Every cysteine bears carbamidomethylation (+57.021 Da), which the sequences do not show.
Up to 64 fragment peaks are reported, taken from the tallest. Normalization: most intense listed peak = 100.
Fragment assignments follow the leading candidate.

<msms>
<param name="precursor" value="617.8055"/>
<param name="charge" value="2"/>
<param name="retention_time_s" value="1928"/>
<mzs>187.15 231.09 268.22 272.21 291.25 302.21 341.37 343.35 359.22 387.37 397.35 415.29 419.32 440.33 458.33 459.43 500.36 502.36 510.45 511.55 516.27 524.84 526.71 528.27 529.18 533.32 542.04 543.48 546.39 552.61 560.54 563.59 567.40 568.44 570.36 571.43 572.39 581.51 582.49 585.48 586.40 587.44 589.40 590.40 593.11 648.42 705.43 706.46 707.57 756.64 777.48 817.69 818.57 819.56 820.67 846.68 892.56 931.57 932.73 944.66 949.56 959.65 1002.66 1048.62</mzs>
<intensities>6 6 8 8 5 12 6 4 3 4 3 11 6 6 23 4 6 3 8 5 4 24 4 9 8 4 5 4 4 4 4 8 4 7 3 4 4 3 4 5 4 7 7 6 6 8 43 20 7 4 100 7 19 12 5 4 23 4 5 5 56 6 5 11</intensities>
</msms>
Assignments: y3 = 291.25; y4 = 419.32; y7 = 777.48; y8 = 892.56; y9 = 949.56; y10 = 1048.62; y10^2 = 524.84; y11^2 = 568.44; b2 = 187.15; b4 = 343.35; b5 = 458.33; b9 = 944.66; y9-H2O = 931.57; b3-H2O = 268.22; b5-H2O = 440.33; b5 13C = 459.43
Hits:
1) VSVGDPNFQGSK 0.99
PTMs: none | Molecular formula: C53H83N15O19 | Calculated monoisotopic mass: 1233.5990 Da | Matched intensity: 47% | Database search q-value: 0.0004

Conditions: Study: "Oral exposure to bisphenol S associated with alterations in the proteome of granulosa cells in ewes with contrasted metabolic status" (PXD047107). The sample was prepared from Ovis aries. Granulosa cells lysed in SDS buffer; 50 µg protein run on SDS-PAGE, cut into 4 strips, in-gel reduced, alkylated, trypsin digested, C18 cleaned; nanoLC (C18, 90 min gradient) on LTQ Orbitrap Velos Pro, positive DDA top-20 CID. Experimental condition: strain: Ile-de-France; material: granulosa cells from preovulatory follicles; fraction: gel band 1. Peptides were generated by digestion with trypsin. The instrument used was LTQ Orbitrap Velos. Low-resolution MS/MS; allow 0.5 m/z on fragment masses.